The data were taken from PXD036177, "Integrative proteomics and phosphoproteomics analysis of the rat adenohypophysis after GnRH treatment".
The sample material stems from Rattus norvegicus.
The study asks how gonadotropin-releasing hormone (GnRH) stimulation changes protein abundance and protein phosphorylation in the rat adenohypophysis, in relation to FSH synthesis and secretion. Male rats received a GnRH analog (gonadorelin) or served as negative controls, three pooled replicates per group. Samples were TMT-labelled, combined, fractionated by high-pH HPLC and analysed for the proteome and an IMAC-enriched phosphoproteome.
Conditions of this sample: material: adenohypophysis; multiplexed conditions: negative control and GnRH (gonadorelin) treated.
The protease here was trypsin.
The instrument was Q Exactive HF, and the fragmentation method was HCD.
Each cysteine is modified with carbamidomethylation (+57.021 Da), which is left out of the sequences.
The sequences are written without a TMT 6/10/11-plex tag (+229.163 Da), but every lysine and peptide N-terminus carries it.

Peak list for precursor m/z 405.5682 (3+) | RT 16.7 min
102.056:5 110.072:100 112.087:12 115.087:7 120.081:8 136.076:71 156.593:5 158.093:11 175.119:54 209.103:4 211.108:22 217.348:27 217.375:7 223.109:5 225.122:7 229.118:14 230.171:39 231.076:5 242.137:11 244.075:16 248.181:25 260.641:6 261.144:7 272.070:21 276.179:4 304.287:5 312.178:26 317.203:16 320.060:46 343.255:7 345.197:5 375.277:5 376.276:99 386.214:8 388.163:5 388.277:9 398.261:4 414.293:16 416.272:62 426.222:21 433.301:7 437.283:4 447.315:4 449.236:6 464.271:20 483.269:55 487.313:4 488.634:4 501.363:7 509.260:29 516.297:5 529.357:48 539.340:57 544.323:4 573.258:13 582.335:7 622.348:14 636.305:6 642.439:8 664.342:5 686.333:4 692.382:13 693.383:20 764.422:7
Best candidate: SVIIM[Oxidation]NHR
Certainty: very high
Modifications: oxidation on M5
Monoisotopic mass: 1213.6804 Da
Mass error: +1.9 ppm
Share of listed intensity explained: 39%
Bonds covered: 7 of 7
Organism: Rattus norvegicus
Order taken from the database: none
Fragment annotation: 110.072 -> immonium H, 112.087 -> immonium R-NH3, 156.593 -> y2++, 158.093 -> y1-NH3+, 175.119 -> y1+, 230.171 -> tag ion, 312.178 -> y2+, 317.203 -> b1+, 388.277 -> a2+, 398.261 -> b2-H2O+, 416.272 -> b2+, 426.222 -> y3+, 501.363 -> a3+, 509.260 -> y4-CH4SO+, 529.357 -> b3+, 573.258 -> y4+, 642.439 -> b4+